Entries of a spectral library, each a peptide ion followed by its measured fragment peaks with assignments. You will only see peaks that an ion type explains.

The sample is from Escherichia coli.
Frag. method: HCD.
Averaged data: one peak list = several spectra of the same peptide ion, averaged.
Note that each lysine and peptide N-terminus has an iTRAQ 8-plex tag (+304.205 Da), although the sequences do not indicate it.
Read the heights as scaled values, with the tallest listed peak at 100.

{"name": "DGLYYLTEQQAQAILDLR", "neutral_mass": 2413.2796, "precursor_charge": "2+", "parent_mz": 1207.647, "msms": {"136.077": [6, "immonium Y"], "175.120": [24, "y1+"], "271.178": [6, "y2-NH3+"], "288.205": [100, "y2+"], "305.211": [6, "cleaved tag"], "420.240": [50, "b1+"], "477.263": [18, "b2+"], "562.352": [18, "a3+"], "590.347": [26, "b3+"], "725.419": [7, "a4+"], "753.413": [24, "b4+"], "888.477": [6, "a5+"], "916.476": [16, "b5+"], "1027.586": [5, "y9+"], "1029.562": [11, "b6+"], "1130.593": [5, "b7+"], "1199.151": [8, "p-NH3++"], "1259.658": [5, "b8+"], "1284.683": [5, "y11+"], "1385.759": [11, "y12+"], "1387.735": [5, "b9+"], "1498.830": [8, "y13+"], "1499.829": [8, "y13+ isotope"], "1661.888": [10, "y14+"], "1824.969": [7, "y15+"], "1995.102": [9, "y17+"], "1996.081": [11, "y17+ isotope"], "1997.058": [7, "y17+ 2nd isotope"], "2110.098": [10, "b16-NH3+"]}}
Probability correct: 99%

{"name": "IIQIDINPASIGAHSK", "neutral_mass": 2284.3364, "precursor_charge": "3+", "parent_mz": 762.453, "msms": {"101.072": [33, "immonium Q"], "110.073": [100, "immonium H"], "242.151": [19, "internal-IGA"], "305.212": [51, "cleaved tag"], "418.298": [86, "b1+"], "451.319": [68, "y1+"], "531.381": [35, "b2+"], "538.354": [39, "y2+"], "659.445": [26, "b3+"], "675.416": [22, "y3+"], "803.477": [31, "y5+"], "887.557": [46, "b5+"], "1003.591": [19, "y7+"], "1114.682": [32, "b7+"]}}
Probability correct: 99%

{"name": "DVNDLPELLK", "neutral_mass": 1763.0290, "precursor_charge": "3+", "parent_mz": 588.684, "msms": {"102.056": [11, "immonium E"], "199.109": [32, "internal-PE-CO"], "227.104": [60, "internal-PE"], "230.078": [7, "internal-ND"], "305.211": [17, "cleaved tag"], "340.188": [18, "internal-LPE"], "420.239": [50, "b1+"], "451.318": [74, "y1+"], "519.307": [16, "b2+"], "564.403": [33, "y2+"], "633.351": [12, "b3+"], "677.489": [17, "y3+"], "748.379": [100, "b4+"], "806.531": [8, "y4+"], "861.463": [32, "b5+"], "903.583": [18, "y5+"], "1087.561": [10, "b7+"]}}
Probability correct: 99%